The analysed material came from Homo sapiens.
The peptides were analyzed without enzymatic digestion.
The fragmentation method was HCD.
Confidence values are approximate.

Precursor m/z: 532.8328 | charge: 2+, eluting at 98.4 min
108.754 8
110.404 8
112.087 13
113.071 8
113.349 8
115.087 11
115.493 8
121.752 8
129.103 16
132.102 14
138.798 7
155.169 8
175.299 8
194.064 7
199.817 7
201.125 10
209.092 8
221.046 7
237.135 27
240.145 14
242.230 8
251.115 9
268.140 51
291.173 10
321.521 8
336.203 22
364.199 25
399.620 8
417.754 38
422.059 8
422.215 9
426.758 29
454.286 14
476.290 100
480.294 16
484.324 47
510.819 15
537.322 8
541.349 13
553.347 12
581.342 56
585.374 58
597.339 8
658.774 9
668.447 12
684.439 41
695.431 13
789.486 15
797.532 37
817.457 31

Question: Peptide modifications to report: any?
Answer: Yes, list cyclisation to pyroglutamate on the N-terminus.

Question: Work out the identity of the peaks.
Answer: 132.102 = y1, 484.324 = y4, 585.374 = y5, 684.439 = y6, 797.532 = y7, 268.140 = b2, 480.294 = b4, 581.342 = b5, 291.173 = b5(2+), 417.754 = b7(2+), 251.115 = b2-NH3, 364.199 = b3-NH3, 240.145 = a2, 553.347 = a5, 201.125 = internal VT, 112.087 = imm R-NH3

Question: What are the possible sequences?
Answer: (pyro)-QRLVTPRVL
Match confidence: 0.99
Also possible: none found

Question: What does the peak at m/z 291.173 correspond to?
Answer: At m/z 291.173 the ion is b5(2+), which denotes the first 5 residues (QRLVT), charge 2+.